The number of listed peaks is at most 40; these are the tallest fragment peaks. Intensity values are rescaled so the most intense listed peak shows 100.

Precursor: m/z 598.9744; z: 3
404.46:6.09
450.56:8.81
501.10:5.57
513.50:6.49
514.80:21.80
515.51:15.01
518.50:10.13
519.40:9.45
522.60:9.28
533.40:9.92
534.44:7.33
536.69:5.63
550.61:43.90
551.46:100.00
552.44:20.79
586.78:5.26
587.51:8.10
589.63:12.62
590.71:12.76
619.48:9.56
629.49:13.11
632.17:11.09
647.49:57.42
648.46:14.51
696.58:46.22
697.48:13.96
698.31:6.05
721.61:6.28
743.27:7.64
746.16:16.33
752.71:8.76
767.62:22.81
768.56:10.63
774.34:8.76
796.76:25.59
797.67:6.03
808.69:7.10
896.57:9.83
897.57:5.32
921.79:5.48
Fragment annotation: 696.58 is y6 | 550.61 is b10²⁺ | 796.76 is b14²⁺ | 767.62 is y7 | 514.80 is b9²⁺ | 746.16 is b13²⁺ | 697.48 is y6+i | 589.63 is b6 | 632.17 is b11²⁺ | 768.56 is y7+i | 533.40 is y5 | 896.57 is y8 | 522.60 is y9²⁺ | 450.56 is b8²⁺ | 752.71 is b7 | 513.50 is y9-H2O²⁺ | 404.46 is y4 | 897.57 is y8+i
Top hit: ALHAPVYFEAYEVTGK 99%
Chemical formula: C85H123N19O24
Mass error: +1.4 ppm
Bonds covered: 9 of 15
Residues the ladder does not order: A1-V6, G15-K16

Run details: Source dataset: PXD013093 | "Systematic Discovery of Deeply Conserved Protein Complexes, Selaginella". Sample organism: Selaginella moellendorffii. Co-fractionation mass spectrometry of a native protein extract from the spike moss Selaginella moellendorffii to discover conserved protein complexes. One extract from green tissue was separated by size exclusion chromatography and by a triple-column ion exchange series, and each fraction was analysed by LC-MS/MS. The digestion used trypsin. The experiment used Orbitrap Fusion Lumos as its mass spectrometer. The fragment scans are low resolution (about ±0.5 m/z).